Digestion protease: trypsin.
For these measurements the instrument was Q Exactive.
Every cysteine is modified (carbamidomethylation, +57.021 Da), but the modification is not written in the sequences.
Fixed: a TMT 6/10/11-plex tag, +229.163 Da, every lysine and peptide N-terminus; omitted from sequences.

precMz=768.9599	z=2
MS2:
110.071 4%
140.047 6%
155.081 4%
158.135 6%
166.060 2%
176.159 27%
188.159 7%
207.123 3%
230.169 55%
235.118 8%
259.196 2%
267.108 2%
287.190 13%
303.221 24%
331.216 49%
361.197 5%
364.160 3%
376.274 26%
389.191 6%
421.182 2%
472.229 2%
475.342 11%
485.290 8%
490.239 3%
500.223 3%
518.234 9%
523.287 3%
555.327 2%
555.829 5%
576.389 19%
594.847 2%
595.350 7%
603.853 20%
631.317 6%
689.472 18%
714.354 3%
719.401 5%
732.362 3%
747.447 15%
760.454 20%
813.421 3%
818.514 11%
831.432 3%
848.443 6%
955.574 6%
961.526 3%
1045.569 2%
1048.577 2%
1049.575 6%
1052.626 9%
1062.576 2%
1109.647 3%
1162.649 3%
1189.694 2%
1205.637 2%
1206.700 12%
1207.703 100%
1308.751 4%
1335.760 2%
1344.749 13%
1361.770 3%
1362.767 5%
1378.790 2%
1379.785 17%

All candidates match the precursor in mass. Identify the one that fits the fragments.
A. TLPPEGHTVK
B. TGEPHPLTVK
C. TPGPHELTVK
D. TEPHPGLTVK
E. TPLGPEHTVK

C.

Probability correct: 99%
Annotated peaks:
cleaved tag: 230.169
b1: 331.216
y1: 376.274
a1: 303.221
y9^2: 603.853
y3: 576.389
y4: 689.472
y9: 1206.700
y5: 818.514
y2: 475.342
internal-PGPHE: 518.234
y7: 1052.626
internal-PH: 235.118
b3: 485.290
internal-PGPH: 389.191
internal-PGPHEL: 631.317
b6: 848.443
y6: 955.574
b5: 719.401
Imm-H: 110.071
internal-PG: 155.081
b7: 961.526
internal-PH-CO: 207.123
internal-PHE: 364.160
y8: 1109.647
y9-H2O^2: 594.847
internal-HE: 267.108
y8^2: 555.327
b8: 1062.576
internal-GPHE: 421.182